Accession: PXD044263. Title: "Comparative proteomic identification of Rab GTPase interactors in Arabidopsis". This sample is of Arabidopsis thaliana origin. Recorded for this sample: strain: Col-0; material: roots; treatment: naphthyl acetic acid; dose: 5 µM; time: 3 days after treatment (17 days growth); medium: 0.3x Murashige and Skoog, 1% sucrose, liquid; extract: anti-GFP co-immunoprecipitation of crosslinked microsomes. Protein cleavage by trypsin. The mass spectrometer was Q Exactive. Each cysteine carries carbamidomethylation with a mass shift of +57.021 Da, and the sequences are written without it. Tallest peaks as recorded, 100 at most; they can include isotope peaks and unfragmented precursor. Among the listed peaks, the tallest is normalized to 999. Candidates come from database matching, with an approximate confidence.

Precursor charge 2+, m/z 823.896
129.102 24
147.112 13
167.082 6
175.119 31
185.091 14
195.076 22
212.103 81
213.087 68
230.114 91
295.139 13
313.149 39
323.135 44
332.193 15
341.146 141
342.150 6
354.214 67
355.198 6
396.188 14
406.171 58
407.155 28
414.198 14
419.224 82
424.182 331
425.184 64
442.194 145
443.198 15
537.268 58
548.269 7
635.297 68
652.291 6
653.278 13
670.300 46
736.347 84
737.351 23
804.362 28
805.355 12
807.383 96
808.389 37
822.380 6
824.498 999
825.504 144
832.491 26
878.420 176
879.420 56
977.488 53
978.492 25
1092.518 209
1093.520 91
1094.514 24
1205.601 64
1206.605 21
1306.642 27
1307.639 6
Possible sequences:
* (+26.02)-EGQTIDVAATSESNAK, very likely
Modified residues: an acetaldehyde adduct on the N-terminus
Theoretical neutral mass: 1645.7795 Da
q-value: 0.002
Neutral mass: 1645.777 Da
Stretches of unproven order: E1-G2, N14-A15
Assignments:
mz,ion
147.112,y_1
332.193,y_3
419.224,y_4
548.269,y_5
635.297,y_6
736.347,y_7
807.383,y_8
878.420,y_9
977.488,y_10
1092.518,y_11
1205.601,y_12
1306.642,y_13
213.087,b_2
341.146,b_3
442.194,b_4
670.300,b_6
129.102,y_1-H2O
195.076,b_2-H2O
323.135,b_3-H2O
424.182,b_4-H2O
537.268,b_5-H2O
652.291,b_6-H2O
653.278,b_6-NH3
185.091,a_2
313.149,a_3
414.198,a_4
212.103,internal QT-H2O
230.114,internal QT
342.150,b_3 isotope
425.184,b_4-H2O isotope
443.198,b_4 isotope
737.351,y_7 isotope
808.389,y_8 isotope
879.420,y_9 isotope
978.492,y_10 isotope
1093.520,y_11 isotope
1094.514,y_11 2nd isotope
1206.605,y_12 isotope
1307.639,y_13 isotope